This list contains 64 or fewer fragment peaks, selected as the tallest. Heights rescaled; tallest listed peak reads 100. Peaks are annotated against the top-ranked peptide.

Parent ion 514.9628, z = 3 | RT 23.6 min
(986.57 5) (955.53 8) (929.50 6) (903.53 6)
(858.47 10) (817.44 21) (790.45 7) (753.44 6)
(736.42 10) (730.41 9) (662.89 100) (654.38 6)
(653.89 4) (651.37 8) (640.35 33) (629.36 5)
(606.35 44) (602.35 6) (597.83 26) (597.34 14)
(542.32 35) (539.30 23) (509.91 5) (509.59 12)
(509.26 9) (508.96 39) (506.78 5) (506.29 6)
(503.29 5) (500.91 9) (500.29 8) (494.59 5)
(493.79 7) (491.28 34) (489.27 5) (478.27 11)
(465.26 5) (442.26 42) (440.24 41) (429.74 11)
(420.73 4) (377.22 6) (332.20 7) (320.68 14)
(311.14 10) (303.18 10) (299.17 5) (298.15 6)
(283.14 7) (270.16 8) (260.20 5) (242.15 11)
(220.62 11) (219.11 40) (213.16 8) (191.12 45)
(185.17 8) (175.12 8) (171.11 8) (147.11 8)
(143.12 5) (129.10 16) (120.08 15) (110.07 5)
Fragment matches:
110.07 → H immonium
120.08 → F immonium
175.12 → y1
191.12 → a2
219.11 → b2
220.62 → y3++
242.15 → internal IQ
270.16 → y4++
303.18 → y2
320.68 → y5++
332.20 → b3
377.22 → y6++
440.24 → y3
442.26 → y11+++
478.27 → y8++
491.28 → y12+++
493.79 → b9-H2O++
508.96 → prec-H2O+++
539.30 → y4
542.32 → y9++
597.34 → y10-H2O++
597.83 → y10-NH3++
606.35 → y10++
640.35 → y5
653.89 → y11-H2O++
662.89 → y11++
736.42 → y12++
753.44 → y6
790.45 → b7
903.53 → b8
955.53 → y8
986.57 → b9-H2O
Call: AFIQKTTLTVHQR [99%]
Chemical formula: C69H115N21O19
Precursor error: -0.8 ppm
Intensity explained: 73%
Observed mass: 1541.867 Da
Residues the ladder does not order: none

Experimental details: Note that fragmentation was by HCD. No biological sample was used; the peptides were synthesised.